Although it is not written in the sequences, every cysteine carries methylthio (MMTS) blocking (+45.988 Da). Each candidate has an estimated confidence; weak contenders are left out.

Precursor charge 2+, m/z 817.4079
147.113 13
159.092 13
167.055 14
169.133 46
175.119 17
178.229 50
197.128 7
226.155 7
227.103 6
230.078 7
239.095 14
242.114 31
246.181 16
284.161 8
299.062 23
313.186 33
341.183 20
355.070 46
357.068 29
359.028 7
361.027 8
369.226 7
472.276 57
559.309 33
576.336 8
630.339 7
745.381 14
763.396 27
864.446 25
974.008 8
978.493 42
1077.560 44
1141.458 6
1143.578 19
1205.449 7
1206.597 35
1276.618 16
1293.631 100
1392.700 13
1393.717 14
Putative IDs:
1. SGPVSEVNTGFSPEVK	99%
Modifications: none
Monoisotopic mass: 1632.7995 Da
Explained intensity: 63%
Cleavages seen: 12 of 15
Protein: Serine/arginine repetitive matrix protein 2 (Srrm2, Q8BTI8)
Position in protein: 1294-1309
Residues whose order the peaks leave open: S1-G2, G10-F11, P13-E14
Marked peaks: y1 at 147.113 | internal-PV-CO at 169.133 | internal-PV at 197.128 | internal-PE at 227.103 | b3 at 242.114 | y2 at 246.181 | internal-PVS at 284.161 | a4 at 313.186 | b4 at 341.183 | y4 at 472.276 | y5 at 559.309 | y14^2 at 745.381 | y7 at 763.396 | y8 at 864.446 | y9 at 978.493 | y10 at 1077.560 | y11 at 1206.597 | y12 at 1293.631 | y13 at 1392.700

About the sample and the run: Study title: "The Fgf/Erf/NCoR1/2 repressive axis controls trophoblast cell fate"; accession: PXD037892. Organism of origin: Mus musculus. The study asks how Fgf/Erk signalling inhibition in mouse trophoblast stem cells turns the repressor Erf into a partner of the NCoR1/2 co-repressor complex to drive differentiation. Flag-tagged Erf or Tbl1x was pulled down from nuclear extracts of PD0325901-treated cells and interactors were identified by mass spectrometry. These two runs are Tbl1x-3xFlag pull-downs after PD treatment. The sample: strain: TSGFP trophoblast stem cell line; material: trophoblast stem cells; genotype: Tbl1x-3xFlag overexpression; treatment: PD0325901; dose: 3 µM; extract: anti-FLAG co-immunoprecipitation of nuclear extract, on-bead digest; method: Orbitrap Fusion Lumos. Proteins were digested with trypsin. Fragment ions were generated by HCD.